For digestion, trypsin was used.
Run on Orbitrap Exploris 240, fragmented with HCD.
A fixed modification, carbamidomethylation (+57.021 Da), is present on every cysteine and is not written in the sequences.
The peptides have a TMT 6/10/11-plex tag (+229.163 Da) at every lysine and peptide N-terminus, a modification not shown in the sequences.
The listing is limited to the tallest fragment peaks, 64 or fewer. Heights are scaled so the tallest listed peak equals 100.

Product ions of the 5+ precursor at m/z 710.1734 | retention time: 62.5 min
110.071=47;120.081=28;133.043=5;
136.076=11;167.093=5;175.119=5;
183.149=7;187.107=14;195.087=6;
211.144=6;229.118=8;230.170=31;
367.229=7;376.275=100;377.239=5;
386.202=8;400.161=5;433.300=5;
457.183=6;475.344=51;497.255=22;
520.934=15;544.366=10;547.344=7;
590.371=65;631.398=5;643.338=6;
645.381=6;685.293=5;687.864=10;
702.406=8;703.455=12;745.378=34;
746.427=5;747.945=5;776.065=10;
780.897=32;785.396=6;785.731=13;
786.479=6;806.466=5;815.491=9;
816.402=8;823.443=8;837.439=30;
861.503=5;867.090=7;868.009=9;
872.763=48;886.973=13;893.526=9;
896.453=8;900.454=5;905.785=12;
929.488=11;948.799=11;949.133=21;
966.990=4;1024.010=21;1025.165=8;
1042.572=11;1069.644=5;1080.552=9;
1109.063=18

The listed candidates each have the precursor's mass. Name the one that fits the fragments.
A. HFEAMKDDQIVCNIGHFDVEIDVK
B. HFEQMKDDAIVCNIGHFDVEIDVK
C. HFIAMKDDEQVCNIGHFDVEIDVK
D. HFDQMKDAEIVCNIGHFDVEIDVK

Candidate B.

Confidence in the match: confident, 99%
Peak assignments: 376.275 y1 | 475.344 y2 | 590.371 y3 | 703.455 y4 | 367.229 b1 | 643.338 b3 | 386.202 b4²⁺ | 687.864 b7²⁺ | 745.378 b8²⁺ | 497.255 b8³⁺ | 780.897 b9²⁺ | 520.934 b9³⁺ | 837.439 b10²⁺ | 886.973 b11²⁺ | 966.990 b12²⁺ | 1024.010 b13²⁺ | 1080.552 b14²⁺ | 1109.063 b15²⁺ | 785.396 b16³⁺ | 872.763 b18³⁺ | 905.785 b19³⁺ | 948.799 b20³⁺ | 167.093 internal GH-CO | 195.087 internal GH | 229.118 internal VE | 400.161 internal HFD | 457.183 internal GHFD | 110.071 immonium H | 120.081 immonium F | 133.043 immonium C(cam) | 230.170 cleaved tag | 785.731 b16³⁺ iso1 | 949.133 b20³⁺ iso1